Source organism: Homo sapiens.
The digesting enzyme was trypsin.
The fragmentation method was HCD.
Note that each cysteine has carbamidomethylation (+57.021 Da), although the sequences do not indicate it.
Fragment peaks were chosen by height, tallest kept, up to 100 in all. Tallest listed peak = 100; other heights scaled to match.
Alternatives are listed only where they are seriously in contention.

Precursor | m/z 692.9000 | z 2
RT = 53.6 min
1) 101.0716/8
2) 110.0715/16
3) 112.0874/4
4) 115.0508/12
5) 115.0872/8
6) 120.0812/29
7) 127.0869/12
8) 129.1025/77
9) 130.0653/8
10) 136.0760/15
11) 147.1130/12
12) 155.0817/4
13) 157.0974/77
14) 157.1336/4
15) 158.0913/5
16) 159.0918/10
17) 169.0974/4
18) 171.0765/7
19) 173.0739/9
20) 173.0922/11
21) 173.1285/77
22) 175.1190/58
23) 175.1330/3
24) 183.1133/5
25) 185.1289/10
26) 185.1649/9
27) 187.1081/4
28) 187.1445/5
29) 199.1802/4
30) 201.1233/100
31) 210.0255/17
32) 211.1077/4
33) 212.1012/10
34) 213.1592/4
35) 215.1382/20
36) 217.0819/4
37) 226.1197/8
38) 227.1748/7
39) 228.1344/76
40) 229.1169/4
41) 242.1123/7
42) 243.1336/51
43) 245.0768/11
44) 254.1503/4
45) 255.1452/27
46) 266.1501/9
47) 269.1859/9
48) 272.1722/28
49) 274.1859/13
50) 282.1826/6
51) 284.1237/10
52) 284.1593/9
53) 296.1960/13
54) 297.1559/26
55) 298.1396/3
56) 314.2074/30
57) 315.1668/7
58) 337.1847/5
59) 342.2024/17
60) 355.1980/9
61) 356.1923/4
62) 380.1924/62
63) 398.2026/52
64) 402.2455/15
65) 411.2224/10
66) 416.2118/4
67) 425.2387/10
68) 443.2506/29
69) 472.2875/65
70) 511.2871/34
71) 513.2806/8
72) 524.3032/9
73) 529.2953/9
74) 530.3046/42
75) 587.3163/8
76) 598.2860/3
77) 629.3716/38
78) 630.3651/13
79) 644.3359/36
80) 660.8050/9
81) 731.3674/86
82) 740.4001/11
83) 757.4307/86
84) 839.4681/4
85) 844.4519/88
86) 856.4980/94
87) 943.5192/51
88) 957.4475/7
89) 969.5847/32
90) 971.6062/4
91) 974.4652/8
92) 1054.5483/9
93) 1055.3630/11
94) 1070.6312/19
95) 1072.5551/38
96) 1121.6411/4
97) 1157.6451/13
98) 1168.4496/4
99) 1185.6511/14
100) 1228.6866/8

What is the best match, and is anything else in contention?
(carb)-LASTLVQVQQVR - confident

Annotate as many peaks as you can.
imm(Q): 101.0716
imm(R-NH3): 112.0874
a1: 129.1025
b1: 157.0974
y1-NH3: 158.0913
y1: 175.1190
b2: 228.1344
y2: 274.1859
b3-H2O: 297.1559
b3: 315.1668
int QVQ: 356.1923
b4-H2O: 398.2026
y3: 402.2455
b4: 416.2118
b5-H2O: 511.2871
y4-NH3: 513.2806
b5: 529.2953
y4: 530.3046
y5: 629.3716
y6-NH3: 740.4001
y6: 757.4307
y7-NH3: 839.4681
y7: 856.4980
y8: 969.5847
y9: 1070.6312
y11: 1228.6866
Looks chimeric with: SLLEVLSGDSLPR, charge 2, m/z 693.38; its peaks: b2 201.1233, y2 272.1722, b3 314.2074, b4 443.2506, y4 472.2875, y5 587.3163, y6 644.3359, y7 731.3674, y8 844.4519, y9 943.5192, y10 1072.5551, y11 1185.6511